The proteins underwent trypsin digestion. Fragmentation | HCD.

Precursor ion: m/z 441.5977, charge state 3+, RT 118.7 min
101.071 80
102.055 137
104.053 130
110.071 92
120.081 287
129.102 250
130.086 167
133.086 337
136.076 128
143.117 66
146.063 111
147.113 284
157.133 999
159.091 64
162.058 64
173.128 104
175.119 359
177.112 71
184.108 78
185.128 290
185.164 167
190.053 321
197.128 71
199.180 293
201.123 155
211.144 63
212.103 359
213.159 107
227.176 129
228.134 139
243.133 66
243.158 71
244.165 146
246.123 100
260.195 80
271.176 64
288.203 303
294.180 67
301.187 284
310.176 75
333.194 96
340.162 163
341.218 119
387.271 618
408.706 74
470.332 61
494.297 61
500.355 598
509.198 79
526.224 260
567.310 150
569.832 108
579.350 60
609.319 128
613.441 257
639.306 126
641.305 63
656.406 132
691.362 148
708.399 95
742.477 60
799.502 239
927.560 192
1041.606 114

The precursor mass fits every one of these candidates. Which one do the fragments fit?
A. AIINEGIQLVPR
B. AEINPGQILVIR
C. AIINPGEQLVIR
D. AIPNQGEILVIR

D, which is AIPNQGEILVIR.

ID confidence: very high
Annotation:
- 175.119: y1
- 288.203: y2
- 387.271: y3
- 500.355: y4
- 613.441: y5
- 742.477: y6
- 799.502: y7
- 927.560: y8
- 1041.606: y9
- 569.832: y10^2
- 185.128: b2
- 271.176: y2-17
- 157.133: a2
- 340.162: internal PNQ
- 526.224: internal PNQGE
- 639.306: internal PNQGEI
- 101.071: imm Q
- 102.055: imm E